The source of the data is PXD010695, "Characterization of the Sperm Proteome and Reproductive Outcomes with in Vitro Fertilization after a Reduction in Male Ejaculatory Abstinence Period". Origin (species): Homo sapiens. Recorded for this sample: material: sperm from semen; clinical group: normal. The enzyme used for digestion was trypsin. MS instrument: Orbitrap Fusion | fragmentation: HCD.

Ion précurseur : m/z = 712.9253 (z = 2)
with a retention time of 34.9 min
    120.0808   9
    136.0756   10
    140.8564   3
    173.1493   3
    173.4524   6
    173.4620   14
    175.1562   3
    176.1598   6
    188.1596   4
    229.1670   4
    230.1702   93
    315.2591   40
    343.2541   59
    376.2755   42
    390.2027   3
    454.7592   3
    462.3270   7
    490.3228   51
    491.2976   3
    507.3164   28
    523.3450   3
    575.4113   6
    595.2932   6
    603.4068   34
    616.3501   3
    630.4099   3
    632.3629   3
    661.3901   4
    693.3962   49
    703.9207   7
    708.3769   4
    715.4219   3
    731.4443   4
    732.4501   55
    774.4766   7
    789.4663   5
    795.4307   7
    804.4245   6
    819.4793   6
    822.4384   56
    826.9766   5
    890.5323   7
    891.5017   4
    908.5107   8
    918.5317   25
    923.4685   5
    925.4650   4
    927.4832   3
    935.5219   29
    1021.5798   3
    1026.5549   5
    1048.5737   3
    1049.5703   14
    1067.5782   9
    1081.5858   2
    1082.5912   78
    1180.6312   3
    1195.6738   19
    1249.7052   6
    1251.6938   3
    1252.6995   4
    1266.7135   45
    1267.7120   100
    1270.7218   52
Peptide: (+229.16)-IFIEWMK(+229.16)
Confidence: firm, 99%
Modifications: a TMT 6/10/11-plex tag on the N-terminus and a TMT 6/10/11-plex tag on K7
Molecular formula: C64[13C]8H111N11[15N]2O14S
Monoisotopic mass: 1423.8303 Da
Error: +4.0 ppm
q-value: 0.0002
Source protein: Acetyl-coenzyme A synthetase, cytoplasmic (ACSS2, Q9NR19)
Position in protein: 91-97
Interpreted peaks:
| m/z | ion |
|---|---|
| 120.0808 | Imm-F |
| 230.1702 | whole tag |
| 315.2591 | a1 |
| 343.2541 | b1 |
| 376.2755 | y1 |
| 390.2027 | FIE internal |
| 462.3270 | a2 |
| 490.3228 | b2 |
| 507.3164 | y2 |
| 575.4113 | a3 |
| 603.4068 | b3 |
| 693.3962 | y3 |
| 703.9207 | parent-H2O^2 |
| 732.4501 | b4 |
| 804.4245 | y4-H2O |
| 822.4384 | y4 |
| 890.5323 | a5 |
| 918.5317 | b5 |
| 935.5219 | y5 |
| 1021.5798 | a6 |
| 1049.5703 | b6 |
| 1082.5912 | y6 |